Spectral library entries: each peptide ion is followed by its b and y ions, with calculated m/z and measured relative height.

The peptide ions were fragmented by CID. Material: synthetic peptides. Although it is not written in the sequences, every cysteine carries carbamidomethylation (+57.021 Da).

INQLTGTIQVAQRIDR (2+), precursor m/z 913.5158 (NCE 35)
290.146	20	y2
356.193	130	b3
403.230	60	y3
469.277	60	b4
493.281	20	y8++
549.823	20	y9++
559.331	20	y4
570.325	20	b5
600.346	40	y10++
627.346	50	b6
628.857	80	y11++
679.381	110	y12++
687.390	20	y5
712.404	20	b13++
728.394	30	b7
735.923	90	y13++
758.427	40	y6
768.946	30	b14++
799.952	110	y14++
826.460	40	b15++
841.478	130	b8
856.974	130	y15++
857.495	120	y7
969.536	120	b9
985.554	30	y8
1068.605	30	b10
1098.638	20	y9
1139.642	70	b11
1199.686	10	y10
1256.707	30	y11
1357.755	30	y12
1423.802	90	b13
1536.886	40	b14
1651.913	999	b15

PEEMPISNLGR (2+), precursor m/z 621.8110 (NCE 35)
227.103	110	b2
345.224	50	y3
356.145	240	b3
378.722	30	y7++
444.242	30	y8++
459.267	100	y4
487.186	330	b4
508.763	30	y9++
546.299	100	y5
573.285	20	y10++
584.238	40	b5
659.383	40	y6
697.323	40	b6
756.436	999	y7
784.355	30	b7
887.477	180	y8
898.398	20	b8
1016.519	260	y9
1068.503	10	b10
1145.562	40	y10

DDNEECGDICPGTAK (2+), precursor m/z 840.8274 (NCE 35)
345.104	41	b3
376.219	20	y4
473.272	999	y5
474.147	326	b4
603.189	163	b5
604.258	41	y11++
633.302	979	y6
668.779	20	y12++
725.800	163	y13++
746.387	326	y7
763.220	163	b6
783.314	122	y14++
820.241	61	b7
861.413	122	y8
918.435	449	y9
935.268	143	b8
1048.352	489	b9
1078.466	469	y10
1207.508	204	y11
1208.383	816	b10
1336.551	41	y12
1362.457	20	b12
1463.505	102	b13
1534.542	82	b14

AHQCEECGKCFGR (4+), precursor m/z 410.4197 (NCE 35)
175.119	20	y1
209.103	110	b2
232.140	50	y2
242.123	10	y6+++
249.100	60	b4++
270.123	30	y4++
295.467	90	y7+++
313.621	360	b5++
334.171	20	y5++
337.162	70	b3
338.481	100	y8+++
362.682	679	y6++
367.480	40	b9+++
378.142	430	b6++
379.209	130	y3
381.495	50	y9+++
420.823	10	b10+++
434.839	110	y10+++
442.697	999	y7++
458.158	120	b7++
469.846	30	b11+++
477.525	100	y11+++
486.669	10	b8++
488.853	20	b12+++
497.193	230	b4
507.218	969	y8++
523.211	70	y12+++
539.240	30	y4
550.716	50	b9++
571.740	110	y9++
626.235	140	b5
630.731	20	b10++
755.278	20	b6

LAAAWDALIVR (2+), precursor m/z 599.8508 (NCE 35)
175.119	50	y1
185.128	120	b2
256.166	190	b3
274.187	200	y2
286.200	20	y5++
327.203	240	b4
343.713	10	y6++
387.271	340	y3
436.753	220	y7++
472.272	20	y8++
500.355	210	y4
507.790	220	y9++
513.282	290	b5
543.309	70	y10++
571.393	400	y5
628.309	150	b6
686.420	669	y6
699.346	110	b7
812.430	230	b8
872.499	999	y7
925.514	190	b9
943.536	340	y8
1014.573	490	y9
1024.583	120	b10
1085.610	50	y10

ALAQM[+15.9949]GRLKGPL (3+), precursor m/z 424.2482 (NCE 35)
185.128	70	b2
444.260	10	y8++
508.289	40	y9++
543.808	999	y10++

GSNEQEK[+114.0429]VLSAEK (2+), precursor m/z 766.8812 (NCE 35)
259.104	10	b3
276.155	90	y2
347.193	240	y3
388.146	100	b4
434.225	999	y4
516.205	70	b5
547.309	879	y5
573.312	20	y9++
593.789	30	b10++
629.307	230	b11++
637.833	110	y10++
645.247	80	b6
646.377	619	y6
693.828	20	b12++
694.854	450	y11++
738.370	270	y12++
887.385	220	b7
888.515	519	y7
986.454	380	b8
1017.557	719	y8
1099.538	619	b9
1145.616	360	y9
1186.570	200	b10
1257.607	140	b11
1274.659	100	y10
1386.650	150	b12

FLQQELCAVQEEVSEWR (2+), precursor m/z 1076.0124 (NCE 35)
361.198	350	y2
389.218	40	b3
490.241	190	y3
517.277	60	b4
577.273	999	y4
646.320	150	b5
676.341	390	y5
759.404	230	b6
805.384	470	y6
817.878	10	y13++
881.907	70	y14++
919.434	200	b7
934.427	599	y7
945.936	120	y15++
990.471	300	b8
1002.478	20	y16++
1062.485	969	y8
1089.540	500	b9
1161.553	609	y9
1217.598	230	b10
1232.591	639	y10
1346.641	220	b11
1392.621	919	y11
1475.683	200	b12
1505.705	400	y12
1574.752	490	b13
1634.748	160	y13
1661.784	80	b14
1762.807	100	y14
1790.827	100	b15
1976.906	80	b16